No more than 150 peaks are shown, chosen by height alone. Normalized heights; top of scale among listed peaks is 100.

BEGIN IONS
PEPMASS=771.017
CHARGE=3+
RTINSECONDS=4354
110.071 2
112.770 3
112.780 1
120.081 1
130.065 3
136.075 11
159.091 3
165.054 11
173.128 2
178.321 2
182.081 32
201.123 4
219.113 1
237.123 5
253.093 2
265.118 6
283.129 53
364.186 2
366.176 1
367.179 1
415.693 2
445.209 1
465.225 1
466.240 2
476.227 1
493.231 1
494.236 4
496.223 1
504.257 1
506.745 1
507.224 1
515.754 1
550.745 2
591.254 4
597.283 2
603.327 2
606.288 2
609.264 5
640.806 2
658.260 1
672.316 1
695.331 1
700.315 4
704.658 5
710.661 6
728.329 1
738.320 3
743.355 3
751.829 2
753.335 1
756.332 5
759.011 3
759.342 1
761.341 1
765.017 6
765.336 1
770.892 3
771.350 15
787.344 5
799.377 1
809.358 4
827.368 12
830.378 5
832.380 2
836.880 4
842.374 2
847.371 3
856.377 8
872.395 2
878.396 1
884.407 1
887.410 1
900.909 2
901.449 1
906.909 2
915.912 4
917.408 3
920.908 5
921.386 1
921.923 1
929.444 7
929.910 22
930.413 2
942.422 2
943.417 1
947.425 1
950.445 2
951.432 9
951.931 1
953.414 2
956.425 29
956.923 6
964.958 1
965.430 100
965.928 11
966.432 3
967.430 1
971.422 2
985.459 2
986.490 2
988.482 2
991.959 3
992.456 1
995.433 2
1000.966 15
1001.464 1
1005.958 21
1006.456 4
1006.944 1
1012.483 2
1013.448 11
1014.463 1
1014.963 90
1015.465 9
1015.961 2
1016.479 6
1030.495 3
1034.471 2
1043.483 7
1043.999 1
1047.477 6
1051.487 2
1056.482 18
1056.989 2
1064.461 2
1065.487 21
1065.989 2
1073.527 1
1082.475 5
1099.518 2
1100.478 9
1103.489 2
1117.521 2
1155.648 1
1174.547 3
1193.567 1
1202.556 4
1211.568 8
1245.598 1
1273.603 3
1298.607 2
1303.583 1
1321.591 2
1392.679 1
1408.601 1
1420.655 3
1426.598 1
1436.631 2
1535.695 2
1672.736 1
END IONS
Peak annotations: y1 182.081, y2 283.129, y10 1211.568, y10 2+ 606.288, y11 1298.607, b5 494.236, b6 609.264, b7 756.332, b8 827.368, b9 1013.448, b9 2+ 507.224, b10 1100.478, b10 2+ 550.745, b13 1426.598, b15 2+ 856.377, b16 2+ 929.910, b17 2+ 965.430, b18 2+ 1014.963, b19 2+ 1065.487, y2-H2O 265.118, y3-H2O 364.186, y10-H2O 1193.567, y10-H2O 2+ 597.283, b5-H2O 476.227, b6-H2O 591.254, b7-H2O 738.320, b8-H2O 809.358, b9-H2O 995.433, b10-H2O 1082.475, b13-H2O 1408.601, b15-H2O 2+ 847.371, b16-H2O 2+ 920.908, b17-H2O 2+ 956.425, b18-H2O 2+ 1005.958, b19-H2O 2+ 1056.482, a5 466.240, a8 799.377, a9 985.459, p-H2O 3+ 765.017, p-NH3 3+ 765.336, VT-CO internal 173.128, VT internal 201.123, FA internal 219.113, HD internal 253.093, IHD internal 366.176, REFA internal 504.257, PNDREF internal 759.342, imm. H 110.071, imm. F 120.081, imm. Y 136.075, imm. W 159.091, b16 2+ 13C 930.413, b17-H2O 2+ 13C 956.923, b17 2+ 13C 965.928, b17 2+ 13C2 966.432, b18-H2O 2+ 13C 1006.456, b18 2+ 13C 1015.465, b18 2+ 13C2 1015.961, b19-H2O 2+ 13C 1056.989, b19 2+ 13C 1065.989
Peptide matches:
1) EGGIHDFAWSPNDREFAVTY (prob. 99%)
Elemental formula: C105H143N27O33
Intensity explained: 71%
Backbone bonds with an ion: 12 of 19
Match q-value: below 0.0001

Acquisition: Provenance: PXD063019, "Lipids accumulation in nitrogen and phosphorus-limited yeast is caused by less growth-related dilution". The study covers Yarrowia lipolytica and Rhodotorula toruloides. Proteolysis: trypsin. The fragments were produced by HCD.